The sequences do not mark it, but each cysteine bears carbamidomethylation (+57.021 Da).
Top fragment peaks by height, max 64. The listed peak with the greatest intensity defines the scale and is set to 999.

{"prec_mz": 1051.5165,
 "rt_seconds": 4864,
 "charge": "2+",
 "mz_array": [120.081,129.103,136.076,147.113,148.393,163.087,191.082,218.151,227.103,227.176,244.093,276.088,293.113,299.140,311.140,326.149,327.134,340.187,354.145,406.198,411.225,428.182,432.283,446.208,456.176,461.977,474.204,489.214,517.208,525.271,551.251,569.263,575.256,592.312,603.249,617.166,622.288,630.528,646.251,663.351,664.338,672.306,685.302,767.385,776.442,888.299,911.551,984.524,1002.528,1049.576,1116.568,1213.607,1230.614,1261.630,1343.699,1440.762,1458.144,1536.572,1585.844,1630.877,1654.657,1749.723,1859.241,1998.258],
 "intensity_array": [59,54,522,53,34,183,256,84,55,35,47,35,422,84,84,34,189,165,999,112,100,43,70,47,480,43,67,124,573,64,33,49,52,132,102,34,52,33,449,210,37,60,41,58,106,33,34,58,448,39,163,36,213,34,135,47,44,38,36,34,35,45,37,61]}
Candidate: (+43.01)-FYYEILNNPELACTLAK - 99%
Mods: carbamylation on the N-terminus
Formula: C96H144N22O29S
Theoretical neutral mass: 2101.0190 Da
Error: -0.3 ppm
Intensity explained: 82%
Protein's organism: Homo sapiens
Order taken from the database: P9-L11, T14-L15
Annotation: 120.081 immonium F, 129.103 y_1-H2O, 136.076 immonium Y, 147.113 y_1, 163.087 a_1, 191.082 b_1, 218.151 y_2, 227.103 internal-PE, 227.176 internal-IL, 293.113 internal-YE, 299.140 internal-YY-CO, 326.149 a_2, 327.134 internal-YY, 340.187 internal-PEL, 354.145 b_2, 406.198 internal-YEI, 411.225 internal-PELA, 432.283 y_4, 446.208 internal-LACT, 456.176 internal-YYE, 474.204 internal-ELAC, 489.214 a_3, 517.208 b_3, 569.263 internal-YYEI, 592.312 y_5, 646.251 b_4, 663.351 y_6, 672.306 internal-PELACT, 984.524 y_9-H2O, 1002.528 y_9, 1116.568 y_10, 1230.614 y_11, 1343.699 y_12

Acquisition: The sample under study is from Homo sapiens. The sample: clinical group: histologically normal; time: adult; material: monocytes; extract: basic reversed-phase peptide fractionation; method: basic reversed-phase fractionation, LTQ Orbitrap Elite; fraction: 03. Ion dissociation was performed by HCD.